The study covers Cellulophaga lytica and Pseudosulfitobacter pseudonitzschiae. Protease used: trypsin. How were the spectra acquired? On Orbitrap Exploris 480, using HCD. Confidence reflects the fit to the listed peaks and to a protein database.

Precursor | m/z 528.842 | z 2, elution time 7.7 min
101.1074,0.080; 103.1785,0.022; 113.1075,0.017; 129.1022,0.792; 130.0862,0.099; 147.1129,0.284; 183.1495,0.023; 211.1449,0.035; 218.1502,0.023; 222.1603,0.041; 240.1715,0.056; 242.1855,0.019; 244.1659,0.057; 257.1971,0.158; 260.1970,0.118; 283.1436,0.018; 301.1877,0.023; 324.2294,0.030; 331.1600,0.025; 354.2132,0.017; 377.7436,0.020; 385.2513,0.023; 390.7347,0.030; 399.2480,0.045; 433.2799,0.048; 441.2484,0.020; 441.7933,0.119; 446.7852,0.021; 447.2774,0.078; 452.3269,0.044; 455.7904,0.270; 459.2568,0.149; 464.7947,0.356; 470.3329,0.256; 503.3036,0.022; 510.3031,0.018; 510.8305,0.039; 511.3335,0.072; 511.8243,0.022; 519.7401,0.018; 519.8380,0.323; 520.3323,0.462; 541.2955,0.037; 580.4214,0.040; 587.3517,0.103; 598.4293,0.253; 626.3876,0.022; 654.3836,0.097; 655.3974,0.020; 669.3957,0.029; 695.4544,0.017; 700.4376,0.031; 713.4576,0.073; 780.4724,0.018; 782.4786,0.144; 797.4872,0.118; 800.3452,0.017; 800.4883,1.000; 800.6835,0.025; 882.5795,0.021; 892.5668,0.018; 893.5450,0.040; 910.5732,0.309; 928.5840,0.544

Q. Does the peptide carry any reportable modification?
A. No, nothing to report.

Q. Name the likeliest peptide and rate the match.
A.
1. KKSDKPLLK (high, 99%)

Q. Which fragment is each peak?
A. 101.11 (a1); 129.10 (y1-H2O); 130.09 (y1-NH3); 147.11 (y1); 183.15 (PL-CO internal); 211.14 (PL internal); 240.17 (b2-NH3); 242.19 (y2-H2O); 257.20 (b2); 260.20 (y2); 324.23 (PLL internal); 331.16 (KSD internal); 390.73 (b7-NH3++); 399.25 (b7++); 441.25 (b4-H2O); 446.79 (b8-H2O++); 447.28 (b8-NH3++); 452.33 (y4-H2O); 455.79 (b8++); 459.26 (b4); 464.79 (y8++); 470.33 (y4); 519.84 (parent-H2O++); 520.33 (parent-NH3++); 587.35 (b5); 598.43 (y5); 713.46 (y6); 782.48 (y7-H2O); 797.49 (b7); 800.49 (y7); 882.58 (a8); 892.57 (b8-H2O); 893.55 (b8-NH3); 910.57 (b8); 928.58 (y8)